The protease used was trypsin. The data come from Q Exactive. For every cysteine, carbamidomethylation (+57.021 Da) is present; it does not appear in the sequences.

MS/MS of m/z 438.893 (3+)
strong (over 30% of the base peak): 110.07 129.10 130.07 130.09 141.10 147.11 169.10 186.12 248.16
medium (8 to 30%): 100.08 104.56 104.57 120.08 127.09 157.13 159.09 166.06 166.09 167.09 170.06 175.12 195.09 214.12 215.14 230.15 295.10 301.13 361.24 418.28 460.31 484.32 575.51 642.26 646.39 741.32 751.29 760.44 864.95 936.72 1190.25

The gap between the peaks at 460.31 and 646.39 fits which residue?
A gap of 186.08 fits tryptophan (W), residue mass 186.08.

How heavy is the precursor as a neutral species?
1313.657 Da, found by subtracting 1.00728 from the m/z and multiplying the difference by 3.

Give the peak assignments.
147.11 [y1], 248.16 [y2], 361.24 [y3], 460.31 [y4], 646.39 [y5], 760.44 [y6], 214.12 [b2], 129.10 [y1-H2O], 130.09 [y1-NH3], 230.15 [y2-H2O], 186.12 [a2], 167.09 [internal GH-CO], 195.09 [internal GH], 215.14 [internal LT], 301.13 [internal NW], 110.07 [imm(H)], 159.09 [imm(W)]

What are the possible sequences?
NVM(+15.99)GHNWVLTK
Probability correct: 99%

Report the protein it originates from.
Azurin (BB3856, P0A321), residues 63 to 73.